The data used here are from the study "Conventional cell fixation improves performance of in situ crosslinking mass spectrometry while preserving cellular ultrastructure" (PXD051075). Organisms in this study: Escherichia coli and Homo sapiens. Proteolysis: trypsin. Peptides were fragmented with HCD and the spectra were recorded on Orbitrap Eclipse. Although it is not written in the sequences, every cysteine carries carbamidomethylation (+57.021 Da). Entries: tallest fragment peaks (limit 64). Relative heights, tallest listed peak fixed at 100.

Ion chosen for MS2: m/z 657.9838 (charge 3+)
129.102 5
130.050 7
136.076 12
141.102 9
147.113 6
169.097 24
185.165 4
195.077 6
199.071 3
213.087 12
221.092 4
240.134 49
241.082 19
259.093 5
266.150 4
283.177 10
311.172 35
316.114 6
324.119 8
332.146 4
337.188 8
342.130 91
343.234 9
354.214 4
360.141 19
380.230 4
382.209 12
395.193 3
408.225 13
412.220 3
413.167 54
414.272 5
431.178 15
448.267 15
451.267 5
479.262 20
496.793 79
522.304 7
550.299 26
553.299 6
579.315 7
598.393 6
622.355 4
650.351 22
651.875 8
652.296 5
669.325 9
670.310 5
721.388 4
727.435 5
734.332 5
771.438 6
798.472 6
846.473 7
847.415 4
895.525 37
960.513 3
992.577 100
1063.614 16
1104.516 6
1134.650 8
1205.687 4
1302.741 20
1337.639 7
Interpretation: YGSDIVPFSKVDEEQMK
Confidence: 60%
Next best: something unlisted (prob. 40%)
Observed mass: 1970.930 Da
Matched peaks:
129.102 5 y1-H2O+
130.050 7 unassigned
136.076 12 Y immonium
141.102 9 unassigned
147.113 6 y1+
169.097 24 unassigned
185.165 4 unassigned
195.077 6 unassigned
199.071 3 unassigned
213.087 12 unassigned
221.092 4 b2+
240.134 49 unassigned
241.082 19 unassigned
259.093 5 unassigned
266.150 4 unassigned
283.177 10 unassigned
311.172 35 unassigned
316.114 6 unassigned
324.119 8 unassigned
332.146 4 unassigned
337.188 8 unassigned
342.130 91 unassigned
343.234 9 unassigned
354.214 4 unassigned
360.141 19 unassigned
380.230 4 unassigned
382.209 12 unassigned
395.193 3 unassigned
408.225 13 unassigned
412.220 3 unassigned
413.167 54 unassigned
414.272 5 unassigned
431.178 15 unassigned
448.267 15 unassigned
451.267 5 unassigned
479.262 20 unassigned
496.793 79 unassigned
522.304 7 unassigned
550.299 26 unassigned
553.299 6 unassigned
579.315 7 unassigned
598.393 6 unassigned
622.355 4 unassigned
650.351 22 unassigned
651.875 8 unassigned
652.296 5 p-NH3+++
669.325 9 y11++
670.310 5 unassigned
721.388 4 unassigned
727.435 5 unassigned
734.332 5 unassigned
771.438 6 unassigned
798.472 6 unassigned
846.473 7 unassigned
847.415 4 unassigned
895.525 37 unassigned
960.513 3 unassigned
992.577 100 unassigned
1063.614 16 unassigned
1104.516 6 unassigned
1134.650 8 unassigned
1205.687 4 unassigned
1302.741 20 unassigned
1337.639 7 y11+